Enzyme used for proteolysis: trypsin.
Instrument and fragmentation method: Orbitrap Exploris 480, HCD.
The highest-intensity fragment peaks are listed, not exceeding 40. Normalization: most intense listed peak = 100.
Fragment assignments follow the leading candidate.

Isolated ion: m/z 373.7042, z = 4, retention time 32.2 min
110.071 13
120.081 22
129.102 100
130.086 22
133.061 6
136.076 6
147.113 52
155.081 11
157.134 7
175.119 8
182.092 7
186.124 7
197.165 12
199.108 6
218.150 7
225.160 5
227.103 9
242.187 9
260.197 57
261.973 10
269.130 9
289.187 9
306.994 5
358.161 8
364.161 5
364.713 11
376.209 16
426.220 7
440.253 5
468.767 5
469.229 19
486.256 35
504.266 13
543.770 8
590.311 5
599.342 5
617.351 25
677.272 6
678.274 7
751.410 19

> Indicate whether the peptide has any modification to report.
None to report.

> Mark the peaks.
{"129.102": "y1-H2O", "147.113": "y1", "130.086": "y1-NH3", "751.410": "y7", "376.209": "y7^2", "110.071": "imm(H)", "289.187": "y3", "543.770": "b10-H2O^2", "182.092": "b2-H2O", "218.150": "y2", "590.311": "y11^2", "468.767": "y9^2", "364.161": "int PEH", "440.253": "y8^2"}

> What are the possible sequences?
QAINEGKPEHVAAK (99%)

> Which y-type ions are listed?
y1, y2, y3, y7, y8, y9 and y11.

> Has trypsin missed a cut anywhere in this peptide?
There are none.